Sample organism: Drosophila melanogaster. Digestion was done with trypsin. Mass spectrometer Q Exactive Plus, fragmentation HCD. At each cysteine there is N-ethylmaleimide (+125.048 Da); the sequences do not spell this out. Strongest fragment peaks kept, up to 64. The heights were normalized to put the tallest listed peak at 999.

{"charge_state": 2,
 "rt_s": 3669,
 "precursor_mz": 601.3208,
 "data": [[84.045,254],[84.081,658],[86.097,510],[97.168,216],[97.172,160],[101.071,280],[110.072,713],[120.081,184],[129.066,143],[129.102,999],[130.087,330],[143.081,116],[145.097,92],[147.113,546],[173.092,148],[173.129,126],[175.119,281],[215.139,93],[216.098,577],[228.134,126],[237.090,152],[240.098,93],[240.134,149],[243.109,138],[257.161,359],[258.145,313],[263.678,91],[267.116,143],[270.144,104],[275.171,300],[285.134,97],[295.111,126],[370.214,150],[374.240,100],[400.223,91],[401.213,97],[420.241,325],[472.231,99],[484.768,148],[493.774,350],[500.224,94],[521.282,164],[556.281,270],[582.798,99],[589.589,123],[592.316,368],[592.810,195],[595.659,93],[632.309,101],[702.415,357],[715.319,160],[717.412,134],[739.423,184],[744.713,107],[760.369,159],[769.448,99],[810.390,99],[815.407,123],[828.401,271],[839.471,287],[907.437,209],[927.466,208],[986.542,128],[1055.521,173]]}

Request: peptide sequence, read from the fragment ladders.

The precursor is at m/z 601.3208, its charge is 2+, and its neutral mass is 1200.627 Da.

From the C-terminus, the y series, with water plus one proton (19.018) as its origin:
y1 147.113: +128.095 = K
y2 275.171: +128.058 = Q
y3 374.240: +99.069 = V
y ion 702.415: +328.175 = a gap, left open
y ion 839.471: +137.056 = H
y ion 986.542: +147.071 = F
Subtracting the last y ion from MH+: 215.09 = a gap consistent with N + T, or Q + S

Here is the b series, read from the N-terminus and starting from a proton (1.007):
b2 216.098: +215.091 = a gap consistent with N + T, or Q + S
b4 500.224: +284.126 = a gap consistent with F + H
b6 715.319: +215.095 = a gap consistent with N + T, or Q + S
b7 828.401: +113.082 = L/I
b8 927.466: +99.065 = V
b9 1055.521: +128.055 = Q
The gap from the last b ion to the whole peptide (MH+, less water) is 128.10, which corresponds to K

The steps fix (215.091 Da)FH(215.095 Da)LVQK, where a mass stands for residues that they leave open. I and L are not distinguished.

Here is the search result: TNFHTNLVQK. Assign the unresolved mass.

215.091 = TN (calculated 215.091)
215.095 = TN (calculated 215.091)
Peptide mass: 1200.625 Da (calculated).

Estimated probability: 99%
Peak annotations: 84.045 (Imm-Q-NH3), 84.081 (Imm-K-NH3), 86.097 (Imm-L/I), 101.071 (Imm-Q), 110.072 (Imm-H), 120.081 (Imm-F), 129.102 (y1-H2O+), 130.087 (y1-NH3+), 147.113 (y1+), 216.098 (b2+), 228.134 (NL internal), 257.161 (y2-H2O+), 258.145 (y2-NH3+), 275.171 (y2+), 285.134 (FH internal), 374.240 (y3+), 420.241 (y7++), 472.231 (a4+), 484.768 (y8-H2O++), 493.774 (y8++), 500.224 (b4+), 592.316 (p-H2O++), 592.810 (p-NH3++), 702.415 (y6+), 715.319 (b6+), 810.390 (b7-H2O+), 828.401 (b7+), 839.471 (y7+), 927.466 (b8+), 986.542 (y8+), 1055.521 (b9+)